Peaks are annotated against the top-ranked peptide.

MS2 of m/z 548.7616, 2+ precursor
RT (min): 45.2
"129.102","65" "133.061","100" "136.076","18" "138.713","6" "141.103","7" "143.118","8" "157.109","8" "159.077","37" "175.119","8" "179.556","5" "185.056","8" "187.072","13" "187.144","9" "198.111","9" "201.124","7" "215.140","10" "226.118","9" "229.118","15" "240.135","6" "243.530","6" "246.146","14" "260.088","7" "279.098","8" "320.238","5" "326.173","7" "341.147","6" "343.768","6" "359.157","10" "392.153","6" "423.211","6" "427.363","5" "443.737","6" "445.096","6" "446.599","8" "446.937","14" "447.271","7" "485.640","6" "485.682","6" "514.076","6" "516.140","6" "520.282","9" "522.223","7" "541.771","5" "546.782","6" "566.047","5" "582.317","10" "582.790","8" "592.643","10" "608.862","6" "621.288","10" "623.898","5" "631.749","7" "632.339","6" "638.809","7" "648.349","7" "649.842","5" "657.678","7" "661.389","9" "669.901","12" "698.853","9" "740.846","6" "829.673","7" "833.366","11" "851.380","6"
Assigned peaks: 133.06 y1 | 136.08 imm Y | 226.12 b2-H2O | 229.12 y2-NH3 | 246.15 y2 | 341.15 b3-H2O | 359.16 b3 | 522.22 b4 | 621.29 b5 | 833.37 b7-H2O | 851.38 b7
Proposed peptide: DKDYVETLN (confidence 99%)
Modifications: none
Elemental formula: C47H73N11O19
Precursor mass error: +0.2 ppm
Intensity explained: 30%
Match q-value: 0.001
Neutral mass: 1095.509 Da
Residues the ladder does not order: D1-D3, E6-T7

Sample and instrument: The peptides come from proteins digested with Asp-N. Which instrument and fragmentation? Orbitrap Exploris 480 and HCD.